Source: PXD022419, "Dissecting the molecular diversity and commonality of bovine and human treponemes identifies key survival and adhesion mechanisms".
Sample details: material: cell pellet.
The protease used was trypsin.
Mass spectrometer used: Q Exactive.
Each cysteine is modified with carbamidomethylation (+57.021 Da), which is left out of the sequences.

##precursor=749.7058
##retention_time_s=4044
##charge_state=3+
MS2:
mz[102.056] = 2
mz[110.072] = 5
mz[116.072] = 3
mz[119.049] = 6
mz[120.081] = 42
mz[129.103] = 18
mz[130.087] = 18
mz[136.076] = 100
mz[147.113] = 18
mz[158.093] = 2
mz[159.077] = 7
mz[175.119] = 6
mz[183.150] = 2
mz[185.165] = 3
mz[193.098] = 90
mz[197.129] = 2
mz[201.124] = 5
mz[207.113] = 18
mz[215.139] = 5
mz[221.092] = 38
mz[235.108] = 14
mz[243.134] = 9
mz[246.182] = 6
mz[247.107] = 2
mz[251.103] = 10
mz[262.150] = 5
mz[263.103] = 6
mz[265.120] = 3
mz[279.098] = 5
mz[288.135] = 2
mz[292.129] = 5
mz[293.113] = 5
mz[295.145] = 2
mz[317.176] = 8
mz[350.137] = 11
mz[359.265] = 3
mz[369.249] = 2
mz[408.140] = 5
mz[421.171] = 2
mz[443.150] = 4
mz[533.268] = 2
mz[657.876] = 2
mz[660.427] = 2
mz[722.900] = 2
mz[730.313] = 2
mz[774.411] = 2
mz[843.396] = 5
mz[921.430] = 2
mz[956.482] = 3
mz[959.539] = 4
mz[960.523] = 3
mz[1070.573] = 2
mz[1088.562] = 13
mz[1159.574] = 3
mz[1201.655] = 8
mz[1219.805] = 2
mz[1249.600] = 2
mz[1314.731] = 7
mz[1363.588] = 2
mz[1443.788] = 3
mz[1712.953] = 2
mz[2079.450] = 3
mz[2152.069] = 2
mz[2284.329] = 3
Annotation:
| m/z | ion |
|---|---|
| 147.113 | y(1) |
| 246.182 | y(2) |
| 359.265 | y(3) |
| 959.539 | y(8) |
| 1201.655 | y(10) |
| 657.876 | y(11)^2 |
| 1443.788 | y(12) |
| 221.092 | b(2) |
| 292.129 | b(3) |
| 129.103 | y(1)-H2O |
| 130.087 | y(1)-NH3 |
| 1070.573 | y(9)-H2O |
| 193.098 | a(2) |
| 159.077 | internal AS |
| 207.113 | internal YA-CO |
| 215.139 | internal EL-CO |
| 235.108 | internal YA |
| 243.134 | internal EL |
| 251.103 | internal DY-CO |
| 263.103 | internal FD |
| 265.120 | internal YE-CO |
| 279.098 | internal DY |
| 293.113 | internal YE |
| 350.137 | internal SFD |
| 408.140 | internal DYE |
| 421.171 | internal ASFD |
| 102.056 | immonium E |
| 120.081 | immonium F |
| 136.076 | immonium Y |
Potential peptides:
1. GYASFDYELIEMRPTDLVK (prob. 99%)
Modified residues: none | Chemical formula: C102H155N23O32S | Monoisotopic mass: 2246.0929 Da | Bond coverage: 9 of 18 | Stretches of unproven order: G1-Y2, S4-Y7, I10-E11, M12-D16